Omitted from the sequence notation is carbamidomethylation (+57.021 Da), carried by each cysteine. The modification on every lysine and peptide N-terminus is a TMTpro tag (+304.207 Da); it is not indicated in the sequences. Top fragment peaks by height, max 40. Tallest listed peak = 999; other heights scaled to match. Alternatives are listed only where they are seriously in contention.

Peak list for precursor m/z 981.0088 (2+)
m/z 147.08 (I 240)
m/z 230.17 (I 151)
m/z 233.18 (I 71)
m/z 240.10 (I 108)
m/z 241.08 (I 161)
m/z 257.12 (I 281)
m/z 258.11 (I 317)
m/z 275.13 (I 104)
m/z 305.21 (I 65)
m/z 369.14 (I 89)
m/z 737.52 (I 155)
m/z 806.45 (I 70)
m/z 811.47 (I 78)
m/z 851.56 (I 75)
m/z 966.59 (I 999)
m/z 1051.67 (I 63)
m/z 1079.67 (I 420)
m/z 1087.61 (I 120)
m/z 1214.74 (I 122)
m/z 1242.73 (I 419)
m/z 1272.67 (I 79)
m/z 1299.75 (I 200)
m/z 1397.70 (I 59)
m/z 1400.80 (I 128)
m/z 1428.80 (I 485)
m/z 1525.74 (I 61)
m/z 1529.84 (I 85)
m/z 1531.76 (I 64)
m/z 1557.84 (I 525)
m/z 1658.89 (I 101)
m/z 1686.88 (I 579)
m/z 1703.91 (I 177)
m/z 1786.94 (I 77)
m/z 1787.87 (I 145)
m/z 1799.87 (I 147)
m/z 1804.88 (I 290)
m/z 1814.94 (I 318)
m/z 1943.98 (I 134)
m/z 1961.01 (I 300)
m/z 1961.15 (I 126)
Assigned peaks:
y1	147.08
y2-H2O	257.12
y2-NH3	258.11
y2	275.13
intact tag	305.21
b1	737.52
b2	851.56
b3	966.59
a4	1051.67
b4	1079.67
a5	1214.74
b5	1242.73
b6	1299.75
a7	1400.80
b7	1428.80
a8	1529.84
b8	1557.84
a9	1658.89
b9	1686.88
a10	1786.94
b10	1814.94
precursor	1961.01
Suggested sequence: KNDIYGEEEQQ
ID confidence: secure
Modifications: only the fixed ones
Calculated mass: 1960.0035 Da
Source protein: Rab GDP dissociation inhibitor (GDI2, A0A9F3QTF2)
Protein positions: 425-435
Protein's organism: Python bivittatus
Measured neutral mass: 1960.003 Da
Order not fixed by the main ion series: none

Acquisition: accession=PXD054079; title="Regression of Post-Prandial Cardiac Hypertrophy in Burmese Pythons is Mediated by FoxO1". The biological material was derived from Python bivittatus. Recorded for this sample: material: heart ventricle tissue; mixed: pooled feeding timepoints (TMT multiplex). Digestion enzyme: trypsin. Acquisition was done on Q Exactive HF-X. Fragments with a clear isotope pattern were recalculated as singly charged ions.